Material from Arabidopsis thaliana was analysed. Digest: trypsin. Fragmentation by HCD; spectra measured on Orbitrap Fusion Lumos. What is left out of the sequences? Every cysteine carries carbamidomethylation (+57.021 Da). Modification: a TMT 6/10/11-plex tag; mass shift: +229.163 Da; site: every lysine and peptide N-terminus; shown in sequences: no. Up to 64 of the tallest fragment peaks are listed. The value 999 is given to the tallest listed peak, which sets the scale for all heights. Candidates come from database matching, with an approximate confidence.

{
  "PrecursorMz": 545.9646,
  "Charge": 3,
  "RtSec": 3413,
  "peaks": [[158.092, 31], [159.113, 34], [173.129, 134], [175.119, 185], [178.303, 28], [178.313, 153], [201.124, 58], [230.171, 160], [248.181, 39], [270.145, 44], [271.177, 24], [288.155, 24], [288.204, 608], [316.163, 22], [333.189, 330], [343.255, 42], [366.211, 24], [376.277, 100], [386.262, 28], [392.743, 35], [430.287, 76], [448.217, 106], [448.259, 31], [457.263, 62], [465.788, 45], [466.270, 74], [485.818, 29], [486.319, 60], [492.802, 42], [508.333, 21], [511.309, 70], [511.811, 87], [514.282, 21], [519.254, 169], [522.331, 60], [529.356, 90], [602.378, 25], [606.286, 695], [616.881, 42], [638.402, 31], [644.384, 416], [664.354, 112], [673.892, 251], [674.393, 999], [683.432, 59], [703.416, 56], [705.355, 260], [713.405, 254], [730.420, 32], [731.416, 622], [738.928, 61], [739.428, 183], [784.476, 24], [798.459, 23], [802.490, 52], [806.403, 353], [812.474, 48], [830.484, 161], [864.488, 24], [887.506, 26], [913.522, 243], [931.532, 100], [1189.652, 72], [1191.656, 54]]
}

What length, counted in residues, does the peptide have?
14 residues long.

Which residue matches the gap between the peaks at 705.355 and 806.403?
A gap of 101.048 fits threonine (T), residue mass 101.048.

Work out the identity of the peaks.
606.286 (y6), 731.416 (b5), 644.384 (b4), 806.403 (y8), 333.189 (y3), 705.355 (y7), 713.405 (b5-H2O), 913.522 (b7-H2O), 175.119 (y1), 519.254 (y5), 830.484 (b6), 230.171 (intact tag), 173.129 (internal VT-CO), 448.217 (y4), 931.532 (b7), 529.356 (b3), 430.287 (b2), 201.124 (internal VT), 703.416 (a5), 802.490 (a6), 812.474 (b6-H2O), 270.145 (internal SVT-H2O), 343.255 (b1), 158.092 (y1-NH3), 288.155 (internal SVT), 316.163 (y3-NH3)

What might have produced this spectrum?
LSVDSVTVSADGTR (confidence 0.99)

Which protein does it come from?
Protein ACCUMULATION AND REPLICATION OF CHLOROPLASTS 6, chloroplastic (ARC6, Q9FIG9), residues 736 to 749; it is shared, with other genes numbering 5.

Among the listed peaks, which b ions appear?
b1, b2, b3, b4, b5, b6 and b7.

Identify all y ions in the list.
y1, y3, y4, y5, y6, y7 and y8.

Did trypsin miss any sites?
No missed sites.